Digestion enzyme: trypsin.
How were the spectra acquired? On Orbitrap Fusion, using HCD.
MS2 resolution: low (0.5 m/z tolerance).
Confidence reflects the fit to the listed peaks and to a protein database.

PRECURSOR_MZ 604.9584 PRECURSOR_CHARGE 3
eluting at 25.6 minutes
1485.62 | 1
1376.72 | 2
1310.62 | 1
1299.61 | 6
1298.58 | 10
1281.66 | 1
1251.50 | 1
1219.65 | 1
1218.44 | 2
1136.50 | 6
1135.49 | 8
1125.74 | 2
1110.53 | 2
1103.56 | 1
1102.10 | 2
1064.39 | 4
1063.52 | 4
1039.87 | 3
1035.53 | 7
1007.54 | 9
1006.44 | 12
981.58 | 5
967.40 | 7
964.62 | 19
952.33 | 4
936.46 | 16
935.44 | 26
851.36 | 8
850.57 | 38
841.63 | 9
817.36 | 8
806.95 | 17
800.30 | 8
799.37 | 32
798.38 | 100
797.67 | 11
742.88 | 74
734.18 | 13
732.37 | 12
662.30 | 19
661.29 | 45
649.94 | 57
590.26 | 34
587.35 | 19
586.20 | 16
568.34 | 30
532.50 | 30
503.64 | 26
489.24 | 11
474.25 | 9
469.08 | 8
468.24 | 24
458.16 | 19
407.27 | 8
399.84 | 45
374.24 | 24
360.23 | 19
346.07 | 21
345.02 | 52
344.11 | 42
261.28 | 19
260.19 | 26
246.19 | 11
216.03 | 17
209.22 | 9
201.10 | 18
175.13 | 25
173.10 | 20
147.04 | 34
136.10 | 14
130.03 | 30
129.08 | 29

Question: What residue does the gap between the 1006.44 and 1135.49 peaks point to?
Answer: The separation is 129.05, consistent with glutamate (E) at residue mass 129.04.

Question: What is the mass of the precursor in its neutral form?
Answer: 1811.853 Da, the result of (m/z minus 1.00728) times 3.

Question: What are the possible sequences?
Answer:
  LSQWYEAHHAGLNMR: very strong, 99%

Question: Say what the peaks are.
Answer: 136.10: Y immonium, 173.10: a(2)+, 175.13: y(1)+, 201.10: b(2)+, 399.84: y(7)++, 468.24: y(8)++, 503.64: y(9)++, 590.26: y(5)+, 649.94: y(11)++, 661.29: y(6)+, 662.30: y(6)+ isotope, 742.88: y(12)++, 798.38: y(7)+, 799.37: y(7)+ isotope, 806.95: y(13)++, 850.57: y(14)++, 935.44: y(8)+, 936.46: y(8)+ isotope, 1006.44: y(9)+, 1007.54: y(9)+ isotope, 1135.49: y(10)+, 1136.50: y(10)+ isotope, 1298.58: y(11)+, 1299.61: y(11)+ isotope, 1376.72: b(12)-NH3+

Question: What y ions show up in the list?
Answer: y1, y5, y6, y7, y8, y9, y10, y11, y12, y13 and y14.

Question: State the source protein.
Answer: Glucose-6-phosphate isomerase (gpi.S, Q6GP33), residues 12 to 26.

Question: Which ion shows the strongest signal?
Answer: The m/z 798.38 peak is y(7)+, meaning the last 7 residues (HAGLNMR), charge 1+.

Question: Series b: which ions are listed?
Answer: b2.